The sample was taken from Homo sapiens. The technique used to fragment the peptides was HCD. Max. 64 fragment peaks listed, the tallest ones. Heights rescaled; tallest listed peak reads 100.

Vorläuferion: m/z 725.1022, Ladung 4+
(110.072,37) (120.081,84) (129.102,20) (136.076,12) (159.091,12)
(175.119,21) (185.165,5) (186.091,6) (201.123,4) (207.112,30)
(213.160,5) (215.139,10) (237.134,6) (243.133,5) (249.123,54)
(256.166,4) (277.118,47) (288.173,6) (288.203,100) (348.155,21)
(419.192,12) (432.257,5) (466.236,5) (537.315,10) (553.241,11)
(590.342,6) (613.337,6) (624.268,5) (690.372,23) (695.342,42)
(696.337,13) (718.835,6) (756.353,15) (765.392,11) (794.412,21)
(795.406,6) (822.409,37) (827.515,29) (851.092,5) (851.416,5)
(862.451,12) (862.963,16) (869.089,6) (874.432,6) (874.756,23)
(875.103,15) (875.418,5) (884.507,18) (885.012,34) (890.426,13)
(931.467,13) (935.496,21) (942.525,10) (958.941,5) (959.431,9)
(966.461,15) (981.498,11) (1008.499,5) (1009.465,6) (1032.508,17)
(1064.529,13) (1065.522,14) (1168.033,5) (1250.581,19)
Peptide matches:
  FEAAIVHNVHSDDLVSMTHVYEDLR, probability 0.99
Modified residues: none
Chemical formula: C127H193N35O41S
Calculated mass: 2896.3814 Da
Error: -0.6 ppm
Matched intensity: 53%
Cleavages seen: 12 of 24
Protein: E3 ubiquitin-protein ligase ZNRF4 (ZNRF4, Q8WWF5)
Protein positions: 180-204
Observed mass: 2896.380 Da
Order not fixed by the main ion series: F1-E2, I5-V6, H7-V9, H10-V15, S16-M17, Y21-D23
Peak labels: 288.203 y2+; 120.081 imm F; 249.123 a2+; 277.118 b2+; 695.342 y5+; 110.072 imm H; 794.412 y6+; 348.155 b3+; 175.119 y1+; 1250.581 y10+; 1032.508 y8+; 756.353 y19+++; 966.461 precursor+++; 931.467 y7+; 136.076 imm Y; 419.192 b4+; 874.432 y23+++; 613.337 b6-H2O+; 237.134 int(VH); 958.941 y16++; 466.236 y7++; 185.165 int(IV-CO); 213.160 int(IV); 256.166 int(AAI)